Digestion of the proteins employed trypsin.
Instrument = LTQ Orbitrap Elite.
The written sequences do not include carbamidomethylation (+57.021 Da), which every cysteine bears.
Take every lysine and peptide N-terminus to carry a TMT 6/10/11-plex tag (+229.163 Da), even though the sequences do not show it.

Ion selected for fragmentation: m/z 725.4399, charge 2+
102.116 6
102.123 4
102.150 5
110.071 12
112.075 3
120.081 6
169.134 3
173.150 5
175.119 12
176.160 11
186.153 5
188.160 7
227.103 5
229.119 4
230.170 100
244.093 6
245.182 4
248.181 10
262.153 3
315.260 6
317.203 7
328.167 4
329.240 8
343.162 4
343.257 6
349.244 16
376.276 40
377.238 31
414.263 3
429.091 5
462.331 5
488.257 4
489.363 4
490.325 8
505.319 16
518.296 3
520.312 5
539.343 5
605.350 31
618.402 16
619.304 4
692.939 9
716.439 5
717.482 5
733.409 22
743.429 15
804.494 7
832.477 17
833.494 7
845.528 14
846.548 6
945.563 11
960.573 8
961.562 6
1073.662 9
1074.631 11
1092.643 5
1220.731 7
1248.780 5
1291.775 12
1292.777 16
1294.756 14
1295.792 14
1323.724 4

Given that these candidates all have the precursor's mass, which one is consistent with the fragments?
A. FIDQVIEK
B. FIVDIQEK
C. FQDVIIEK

Choose A, FIDQVIEK. Totals of matched b and y ions: 10 for A, 6 for B and 6 for C.

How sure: 0.99
Identified fragments: 376.276: y1, 505.319: y2, 618.402: y3, 845.528: y5, 377.238: b1, 490.325: b2, 605.350: b3, 733.409: b4, 832.477: b5, 945.563: b6, 414.263: y5-18(2+), 349.244: a1, 462.331: a2, 716.439: p-18(2+), 343.162: internal DQV, 120.081: imm F, 230.170: intact tag